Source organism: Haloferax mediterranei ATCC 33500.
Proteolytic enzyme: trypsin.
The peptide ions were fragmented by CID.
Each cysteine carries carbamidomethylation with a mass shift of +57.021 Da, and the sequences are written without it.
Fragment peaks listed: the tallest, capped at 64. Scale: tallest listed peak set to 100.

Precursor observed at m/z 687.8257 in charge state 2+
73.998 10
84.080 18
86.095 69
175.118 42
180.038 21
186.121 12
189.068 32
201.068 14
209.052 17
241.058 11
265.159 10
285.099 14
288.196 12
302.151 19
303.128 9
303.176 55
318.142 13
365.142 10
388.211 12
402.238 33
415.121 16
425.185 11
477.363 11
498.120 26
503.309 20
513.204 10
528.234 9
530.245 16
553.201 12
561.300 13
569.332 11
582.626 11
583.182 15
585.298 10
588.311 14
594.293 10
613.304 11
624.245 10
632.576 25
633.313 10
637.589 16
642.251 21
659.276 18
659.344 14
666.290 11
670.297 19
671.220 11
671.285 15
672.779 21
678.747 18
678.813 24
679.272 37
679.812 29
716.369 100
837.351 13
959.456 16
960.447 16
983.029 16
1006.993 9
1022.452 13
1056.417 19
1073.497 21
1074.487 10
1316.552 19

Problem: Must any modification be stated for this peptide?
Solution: No, nothing to report.

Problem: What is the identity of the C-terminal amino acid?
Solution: Arginine, i.e. R.

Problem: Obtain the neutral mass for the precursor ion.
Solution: M = (m/z − 1.00728) × 2 = 1373.637 Da.

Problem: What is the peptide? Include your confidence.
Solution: MGLNNEGADAVGAR
Confidence: confident

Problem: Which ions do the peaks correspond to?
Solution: immonium L/I (86.095), y1 (175.118), b2 (189.068), b3 (302.151), y3 (303.176), y4 (402.238), b5-NH3 (513.204), b5 (530.245), y6 (588.311), y13-H2O++ (613.304), b6-NH3 (642.251), b6 (659.276), y7 (659.344), parent-H2O++ (678.813), y8 (716.369), y10 (959.456), y11 (1073.497)

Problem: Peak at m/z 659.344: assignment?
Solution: That peak, m/z 659.344, is y7: the last 7 residues (ADAVGAR), charge 1+.

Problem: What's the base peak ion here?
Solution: At m/z 716.369 the ion is y8, which denotes the last 8 residues (GADAVGAR), charge 1+.

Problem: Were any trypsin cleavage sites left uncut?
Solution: No, none.

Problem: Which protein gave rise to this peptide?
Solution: Dihydroorotate dehydrogenase (quinone) (pyrD, I3R8P0), residues 124 to 137.